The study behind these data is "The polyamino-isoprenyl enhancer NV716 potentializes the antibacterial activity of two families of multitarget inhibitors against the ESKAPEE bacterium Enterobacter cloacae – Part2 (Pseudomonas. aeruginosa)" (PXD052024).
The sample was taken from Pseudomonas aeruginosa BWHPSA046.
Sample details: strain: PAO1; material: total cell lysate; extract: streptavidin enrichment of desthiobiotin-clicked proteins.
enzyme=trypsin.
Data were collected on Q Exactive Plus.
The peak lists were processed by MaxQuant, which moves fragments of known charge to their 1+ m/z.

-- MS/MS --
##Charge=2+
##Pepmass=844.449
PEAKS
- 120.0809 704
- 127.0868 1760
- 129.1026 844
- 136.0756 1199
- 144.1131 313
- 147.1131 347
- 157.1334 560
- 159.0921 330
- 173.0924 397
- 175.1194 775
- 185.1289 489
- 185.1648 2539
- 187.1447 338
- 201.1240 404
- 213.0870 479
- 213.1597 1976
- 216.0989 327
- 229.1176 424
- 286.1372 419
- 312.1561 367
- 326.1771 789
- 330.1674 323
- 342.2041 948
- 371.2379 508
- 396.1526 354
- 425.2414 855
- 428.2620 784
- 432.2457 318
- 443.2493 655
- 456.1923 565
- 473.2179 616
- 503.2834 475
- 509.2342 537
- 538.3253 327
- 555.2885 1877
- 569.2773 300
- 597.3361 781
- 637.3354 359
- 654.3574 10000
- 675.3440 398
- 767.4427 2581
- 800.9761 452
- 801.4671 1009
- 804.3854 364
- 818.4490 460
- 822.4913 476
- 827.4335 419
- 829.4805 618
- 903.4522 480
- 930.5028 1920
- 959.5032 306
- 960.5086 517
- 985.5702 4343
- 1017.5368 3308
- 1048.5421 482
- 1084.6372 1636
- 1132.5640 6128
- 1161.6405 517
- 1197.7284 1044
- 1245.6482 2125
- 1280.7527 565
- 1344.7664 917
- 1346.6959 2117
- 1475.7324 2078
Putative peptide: LVETLDSYIPE(+57.02)PVR (favoured)
Precursor neutral mass: 1686.883 Da
Peak identities: imm Y = 136.0756, y1 = 175.1194, a2 = 185.1648, internal VE-CO = 201.1240, b2 = 213.1597, internal VE = 229.1176, internal VET-H2O = 312.1561, internal VET = 330.1674, b3 = 342.2041, y3 = 371.2379, b4-H2O = 425.2414, b4 = 443.2493, b5-H2O = 538.3253, y5-NH3 = 637.3354, y5 = 654.3574, y6 = 767.4427, b8-H2O = 903.4522, y7 = 930.5028, y8 = 1017.5368, y9 = 1132.5640, y10 = 1245.6482, y11 = 1346.6959, y12 = 1475.7324